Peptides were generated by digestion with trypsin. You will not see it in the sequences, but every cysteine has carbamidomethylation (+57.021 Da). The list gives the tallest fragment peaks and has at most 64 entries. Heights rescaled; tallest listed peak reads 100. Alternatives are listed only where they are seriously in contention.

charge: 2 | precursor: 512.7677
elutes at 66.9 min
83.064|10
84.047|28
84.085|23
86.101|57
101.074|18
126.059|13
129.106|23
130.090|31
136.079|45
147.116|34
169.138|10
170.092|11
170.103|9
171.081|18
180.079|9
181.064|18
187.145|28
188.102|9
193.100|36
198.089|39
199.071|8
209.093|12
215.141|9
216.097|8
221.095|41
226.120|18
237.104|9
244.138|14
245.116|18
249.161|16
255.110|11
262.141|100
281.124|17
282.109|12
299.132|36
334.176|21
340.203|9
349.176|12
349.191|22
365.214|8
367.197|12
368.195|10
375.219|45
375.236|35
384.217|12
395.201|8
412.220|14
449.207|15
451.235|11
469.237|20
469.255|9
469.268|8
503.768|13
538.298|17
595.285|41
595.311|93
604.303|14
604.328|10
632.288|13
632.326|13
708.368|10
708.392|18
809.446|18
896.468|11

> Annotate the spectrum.
| m/z | ion |
|---|---|
| 147.116 | y1 |
| 262.141 | y2 |
| 375.219 | y3 |
| 538.298 | y4 |
| 595.311 | y5 |
| 708.392 | y6 |
| 809.446 | y7 |
| 896.468 | y8 |
| 216.097 | b2 |
| 245.116 | y2-NH3 |
| 198.089 | b2-H2O |
| 199.071 | b2-NH3 |
| 299.132 | b3-H2O |
| 412.220 | b4-H2O |
| 469.237 | b5-H2O |
| 188.102 | a2 |
| 503.768 | parent-H2O++ |
| 334.176 | internal IGY |
| 449.207 | internal GYLD |

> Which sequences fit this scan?
1. QSTIGYLDK | 99%

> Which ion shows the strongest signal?
The ion at m/z 262.141 is y2, corresponding to the last 2 residues (DK), charge 1+.